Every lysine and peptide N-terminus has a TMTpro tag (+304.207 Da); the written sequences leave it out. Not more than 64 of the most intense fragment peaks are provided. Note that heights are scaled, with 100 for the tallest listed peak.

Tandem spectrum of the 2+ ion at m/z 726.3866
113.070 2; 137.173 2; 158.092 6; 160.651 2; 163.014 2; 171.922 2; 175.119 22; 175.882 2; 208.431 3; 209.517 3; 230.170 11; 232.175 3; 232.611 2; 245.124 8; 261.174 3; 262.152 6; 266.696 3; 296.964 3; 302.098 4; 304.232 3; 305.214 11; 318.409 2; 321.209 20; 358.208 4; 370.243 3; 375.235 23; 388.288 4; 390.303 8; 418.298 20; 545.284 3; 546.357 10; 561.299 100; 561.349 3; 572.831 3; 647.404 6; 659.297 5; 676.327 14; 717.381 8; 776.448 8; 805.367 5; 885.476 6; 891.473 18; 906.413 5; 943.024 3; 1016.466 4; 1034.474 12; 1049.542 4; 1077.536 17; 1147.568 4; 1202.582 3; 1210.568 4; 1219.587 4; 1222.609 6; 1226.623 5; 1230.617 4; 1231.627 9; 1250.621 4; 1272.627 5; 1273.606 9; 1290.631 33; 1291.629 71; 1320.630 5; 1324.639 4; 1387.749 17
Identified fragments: y(1) +R 175.12, y(2) +S 262.15, y(3) +L 375.24, y(5) +GE 561.30, y(6) +N[Deamidated] 676.33, y(7) +E 805.37, y(8) +T 906.41, y(9) +Q 1034.47, b(1) +L 418.30, b(2) +Q 546.36, b(3) +T 647.40, b(4) +E 776.45, b(5) +N[Deamidated] 891.47, b(7) +GE 1077.54, y(1)-NH3 158.09, y(2)-NH3 245.12, y(3)-NH3 358.21, y(6)-NH3 659.30, y(9)-H2O 1016.47, a(1) 390.30, a(7) 1049.54, prec-H2O^2 717.38, internal-EN[Deamidated]G 302.10, cleaved tag 305.21
Top hit: LQTEN[Deamidated]GELSR 0.99
Formula: C54[13C]7H103N15[15N]2O23 | Precursor mass error: -0.1 ppm | Bond coverage: 8 of 9 | From protein: Myosin-7 (Myh7, Q91Z83) | Protein positions: 1280-1289 | Organism: Mus musculus | Precursor neutral mass: 1450.759 Da

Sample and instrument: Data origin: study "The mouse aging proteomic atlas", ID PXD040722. The sample was sourced from Mus musculus. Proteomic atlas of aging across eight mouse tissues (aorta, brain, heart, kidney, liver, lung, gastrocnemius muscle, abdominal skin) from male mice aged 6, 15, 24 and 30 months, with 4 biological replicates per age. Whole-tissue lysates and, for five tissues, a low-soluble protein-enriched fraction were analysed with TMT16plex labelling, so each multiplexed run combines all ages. Conditions of this sample: strain: C57BL/6J; genotype: wild type; mixed in run: ages 6, 15, 24 and 30 months. Proteins were proteolysed with trypsin. Acquisition instrument: Orbitrap Fusion Lumos.